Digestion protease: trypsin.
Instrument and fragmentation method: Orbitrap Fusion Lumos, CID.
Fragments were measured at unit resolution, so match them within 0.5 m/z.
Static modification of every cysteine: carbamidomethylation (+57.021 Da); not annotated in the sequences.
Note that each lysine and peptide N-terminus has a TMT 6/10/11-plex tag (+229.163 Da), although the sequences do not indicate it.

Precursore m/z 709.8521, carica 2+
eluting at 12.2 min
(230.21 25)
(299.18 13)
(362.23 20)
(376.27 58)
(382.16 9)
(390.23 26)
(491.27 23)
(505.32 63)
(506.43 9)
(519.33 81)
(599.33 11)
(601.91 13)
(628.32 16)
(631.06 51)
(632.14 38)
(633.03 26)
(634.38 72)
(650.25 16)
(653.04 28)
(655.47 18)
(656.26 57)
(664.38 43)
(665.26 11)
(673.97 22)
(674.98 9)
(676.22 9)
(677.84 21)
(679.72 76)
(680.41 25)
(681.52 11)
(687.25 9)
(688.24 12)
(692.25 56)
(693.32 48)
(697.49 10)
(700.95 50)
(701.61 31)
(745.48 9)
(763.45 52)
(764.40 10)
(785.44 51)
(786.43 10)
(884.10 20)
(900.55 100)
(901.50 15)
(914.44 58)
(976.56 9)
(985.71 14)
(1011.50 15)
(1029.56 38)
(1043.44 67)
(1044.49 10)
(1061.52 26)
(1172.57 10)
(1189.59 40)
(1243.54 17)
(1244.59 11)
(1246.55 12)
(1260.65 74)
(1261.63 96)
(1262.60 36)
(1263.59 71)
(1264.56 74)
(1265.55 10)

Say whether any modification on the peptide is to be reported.
No reportable modification.

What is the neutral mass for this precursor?
Subtract 1.00728 from the m/z and multiply the result by 2: 1417.690 Da.

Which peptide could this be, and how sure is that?
1. CEHEEEK	0.99

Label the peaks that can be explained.
y1 (376.27), y2 (505.32), y3 (634.38), y4 (763.45), y4++ (382.16), y5 (900.55), y6 (1029.56), b1 (390.23), b2 (519.33), b3 (656.26), b4 (785.44), b5 (914.44), b6 (1043.44), y4-H2O (745.48), y6-H2O (1011.50), a1 (362.23), a2 (491.27), a3 (628.32), p-H2O++ (700.95), y2 isotope (506.43), y4 isotope (764.40), b4 isotope (786.43), y5 isotope (901.50), b6 isotope (1044.49)